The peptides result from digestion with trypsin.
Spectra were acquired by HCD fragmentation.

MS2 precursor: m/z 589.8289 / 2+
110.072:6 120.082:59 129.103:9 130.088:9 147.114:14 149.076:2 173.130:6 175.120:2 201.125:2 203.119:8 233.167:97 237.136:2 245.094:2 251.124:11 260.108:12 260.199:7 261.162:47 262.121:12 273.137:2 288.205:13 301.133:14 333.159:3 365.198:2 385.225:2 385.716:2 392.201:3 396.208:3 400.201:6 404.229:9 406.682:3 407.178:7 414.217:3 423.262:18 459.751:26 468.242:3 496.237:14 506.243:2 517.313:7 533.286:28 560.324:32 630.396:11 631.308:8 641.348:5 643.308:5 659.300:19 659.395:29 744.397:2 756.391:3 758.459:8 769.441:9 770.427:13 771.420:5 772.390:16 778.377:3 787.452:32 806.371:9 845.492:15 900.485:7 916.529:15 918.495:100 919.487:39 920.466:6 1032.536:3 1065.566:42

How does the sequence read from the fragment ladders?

The precursor, m/z 589.8289 with charge state 2+, has neutral mass 1177.643 Da.

y ladder, read from the C-terminal end, beginning with water plus a proton (19.018):
y1 147.114: +128.096 = K
y2 260.199: +113.085 = L/I
y3 423.262: +163.063 = Y
y4 560.324: +137.062 = H
y5 659.395: +99.071 = V
y6 787.452: +128.057 = Q
y7 918.495: +131.043 = M
y8 1065.566: +147.071 = F
From the final y ion to the full peptide (MH+): 113.08 = L/I

Start at 1.007 (a proton) and follow the b series from the N-terminus:
b2 261.162: +260.155 = a mass that would fit F + L/I
b3 392.201: +131.039 = M
b ion 756.391: +364.190 = a stretch that the mass alone does not identify
b ion 1032.536: +276.145 = a mass that would fit L/I + Y
Step from the last b ion to MH+ less water: 128.10 = K

This spectrum was matched to IFMQVHYLK, which has a computed mass of 1177.632 Da. Note that the steps do not separate L from I.

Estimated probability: 0.99
Interpreted peaks: y(7) 918.495, a(2) 233.167, imm F 120.082, b(2) 261.162, y(8) 1065.566, y(6) 787.452, y(4) 560.324, y(5) 659.395, y(8)²⁺ 533.286, y(7)²⁺ 459.751, y(3) 423.262, int MQVH 496.237, y(1) 147.114, int HY 301.133, y(6)-NH3 770.427, int MQ 260.108, y(1)-NH3 130.088, y(1)-H2O 129.103, int FMQ 407.178, y(2) 260.199, imm H 110.072, int VHY 400.201, b(8) 1032.536, b(6) 756.391, b(3) 392.201, int HYL 414.217, y(6)-NH3²⁺ 385.716, int VH 237.136, int HY-CO 273.137, int QVH 365.198